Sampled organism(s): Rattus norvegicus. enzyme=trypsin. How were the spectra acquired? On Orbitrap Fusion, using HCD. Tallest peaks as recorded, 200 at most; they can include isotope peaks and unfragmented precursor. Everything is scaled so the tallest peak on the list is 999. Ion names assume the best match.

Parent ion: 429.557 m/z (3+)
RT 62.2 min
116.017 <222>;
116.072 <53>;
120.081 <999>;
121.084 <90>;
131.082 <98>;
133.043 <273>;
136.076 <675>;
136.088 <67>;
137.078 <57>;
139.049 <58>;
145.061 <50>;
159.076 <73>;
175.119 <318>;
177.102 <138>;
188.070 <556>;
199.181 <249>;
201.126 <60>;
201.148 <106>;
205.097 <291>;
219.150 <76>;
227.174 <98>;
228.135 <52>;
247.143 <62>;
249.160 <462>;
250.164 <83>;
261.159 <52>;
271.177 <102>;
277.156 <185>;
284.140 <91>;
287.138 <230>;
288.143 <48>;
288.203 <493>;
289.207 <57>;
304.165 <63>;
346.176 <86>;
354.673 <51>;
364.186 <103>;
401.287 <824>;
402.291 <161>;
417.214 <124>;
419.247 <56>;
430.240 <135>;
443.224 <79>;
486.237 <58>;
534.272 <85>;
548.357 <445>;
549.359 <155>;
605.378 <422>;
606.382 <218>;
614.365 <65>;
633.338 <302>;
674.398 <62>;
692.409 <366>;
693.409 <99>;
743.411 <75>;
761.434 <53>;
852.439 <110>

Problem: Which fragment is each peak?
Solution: 175.119: y1 +R, 288.203: y2 +I, 401.287: y3 +L, 201.148: y3++, 548.357: y4 +F, 605.378: y5 +G, 692.409: y6 +S, 852.439: y7 +C[+57.0215], 277.156: b2 +YL, 364.186: b3 +S, 271.177: y2-NH3, 674.398: y6-H2O, 346.176: b3-H2O, 417.214: b4-H2O, 249.160: a2, 131.082: internal-SA-CO, 145.061: internal-SG, 159.076: internal-SA, 177.102: internal-GF-CO, 199.181: internal-LI-CO, 201.126: internal-LS, 205.097: internal-GF, 227.174: internal-LI, 261.159: internal-FL, 120.081: imm(F), 133.043: imm(C(cam)), 136.076: imm(Y), 121.084: imm(F) isotope, 137.078: imm(Y) isotope, 250.164: a2 isotope, 289.207: y2 isotope, 402.291: y3 isotope, 549.359: y4 isotope, 606.382: y5 isotope, 693.409: y6 isotope

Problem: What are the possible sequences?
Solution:
- YLSAC[+57.0215]SGFLIR	0.99

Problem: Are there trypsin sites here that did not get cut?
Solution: No.

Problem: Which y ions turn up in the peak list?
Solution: y1, y2, y3, y4, y5, y6 and y7.

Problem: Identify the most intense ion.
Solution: The ion at m/z 120.081 is imm(F), corresponding to the immonium ion of phenylalanine.